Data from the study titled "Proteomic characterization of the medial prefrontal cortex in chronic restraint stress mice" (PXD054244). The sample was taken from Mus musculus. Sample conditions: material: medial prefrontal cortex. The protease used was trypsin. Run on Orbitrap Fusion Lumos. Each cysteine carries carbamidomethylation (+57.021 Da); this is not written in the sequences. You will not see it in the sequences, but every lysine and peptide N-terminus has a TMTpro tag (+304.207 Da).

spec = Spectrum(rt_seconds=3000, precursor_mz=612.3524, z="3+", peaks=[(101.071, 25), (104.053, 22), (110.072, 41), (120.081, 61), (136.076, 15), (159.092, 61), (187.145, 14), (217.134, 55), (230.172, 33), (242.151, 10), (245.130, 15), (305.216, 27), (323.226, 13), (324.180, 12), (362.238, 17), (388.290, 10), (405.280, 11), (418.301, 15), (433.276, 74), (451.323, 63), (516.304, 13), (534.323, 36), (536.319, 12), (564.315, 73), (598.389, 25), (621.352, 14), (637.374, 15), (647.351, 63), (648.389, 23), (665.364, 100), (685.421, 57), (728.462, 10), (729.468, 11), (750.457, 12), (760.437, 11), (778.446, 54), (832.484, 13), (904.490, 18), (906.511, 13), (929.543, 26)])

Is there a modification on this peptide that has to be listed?
Nope.

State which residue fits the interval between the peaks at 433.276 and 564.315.
The gap equals 131.039 and corresponds to methionine (M), which has a residue mass of 131.040.

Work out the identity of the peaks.
101.071,immonium Q
104.053,immonium M
120.081,immonium F
217.134,PF-28 internal
242.151,LQ internal
245.130,PF internal
305.216,tag ion
362.238,b1
405.280,a2
433.276,b2
451.323,y1
536.319,a3
564.315,b3
598.389,y2
647.351,b4-18
665.364,b4
685.421,y3
750.457,a5
760.437,b5-18
778.446,b5
832.484,y4
906.511,b6
929.543,y5

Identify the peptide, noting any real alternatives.
GAMTLQPFSFK
Certainty: very high, 99%
Close rivals: none